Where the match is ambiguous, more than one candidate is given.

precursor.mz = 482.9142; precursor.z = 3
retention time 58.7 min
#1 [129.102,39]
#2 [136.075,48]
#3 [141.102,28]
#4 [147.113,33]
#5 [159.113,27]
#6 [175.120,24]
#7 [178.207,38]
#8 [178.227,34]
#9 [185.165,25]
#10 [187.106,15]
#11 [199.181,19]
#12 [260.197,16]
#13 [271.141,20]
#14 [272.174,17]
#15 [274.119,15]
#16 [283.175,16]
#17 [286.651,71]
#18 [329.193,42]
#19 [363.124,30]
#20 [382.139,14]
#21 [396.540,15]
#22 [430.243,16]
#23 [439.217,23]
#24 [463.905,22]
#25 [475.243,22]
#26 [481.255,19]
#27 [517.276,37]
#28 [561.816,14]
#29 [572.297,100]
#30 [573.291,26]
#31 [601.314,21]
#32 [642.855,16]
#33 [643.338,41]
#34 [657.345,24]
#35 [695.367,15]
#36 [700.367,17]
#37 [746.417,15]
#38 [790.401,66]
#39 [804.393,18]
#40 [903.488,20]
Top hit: K(gg)DWLFAPHYR
Conf.: very strong
Next best: nothing close
Formula: C69H95N19O16
Monoisotopic mass: 1445.7204 Da
Share of listed intensity explained: 37%
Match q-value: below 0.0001
Taxon: Homo sapiens
Residues whose order the peaks leave open: K1-W3, H8-Y9
Annotated peaks:
imm. Y: 136.08
y1: 175.12
y4 2+: 286.65
y3: 475.24
y4: 572.30
y5: 643.34
b4: 657.35
y6: 790.40
y7: 903.49

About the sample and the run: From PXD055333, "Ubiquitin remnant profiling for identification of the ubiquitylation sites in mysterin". The sample analysed here came from Homo sapiens. Conditions of this sample: strain: HEK293T; material: cells; genotype: mysterin wild type overexpression; extract: K-ε-GG ubiquitin remnant peptide enrichment. Proteins were subjected to digestion with trypsin. Precursors were fragmented using HCD; instrument: Orbitrap Fusion Lumos.